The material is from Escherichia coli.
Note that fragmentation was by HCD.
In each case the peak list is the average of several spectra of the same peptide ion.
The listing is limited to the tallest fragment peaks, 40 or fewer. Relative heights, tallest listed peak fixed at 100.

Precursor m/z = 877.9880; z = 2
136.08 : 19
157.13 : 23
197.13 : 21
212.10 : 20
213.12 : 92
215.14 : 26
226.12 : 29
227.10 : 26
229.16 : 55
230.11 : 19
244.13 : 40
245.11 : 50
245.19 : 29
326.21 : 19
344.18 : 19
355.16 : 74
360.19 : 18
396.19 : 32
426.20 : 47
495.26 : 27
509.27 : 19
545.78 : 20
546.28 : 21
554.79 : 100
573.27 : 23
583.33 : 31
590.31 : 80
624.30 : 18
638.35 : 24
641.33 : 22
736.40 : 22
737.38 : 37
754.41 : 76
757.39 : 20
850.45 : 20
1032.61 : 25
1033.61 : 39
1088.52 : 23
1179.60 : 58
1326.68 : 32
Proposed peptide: QIGNVELPQEAFLAIL
Posterior probability: 0.90
Modified residues: none
Matched intensity: 36%
Protein: Elongation factor 4 (lepA, P60785)
Location: 577-592
Peak identities:
754.41: b7
355.16: PQE internal
1179.60: b11
426.20: PQEA internal
737.38: b7-NH3
1326.68: b12
396.19: b4-NH3
245.19: y2
495.26: b5-NH3
573.27: PQEAF internal
736.40: b7-H2O
641.33: b6
624.30: b6-NH3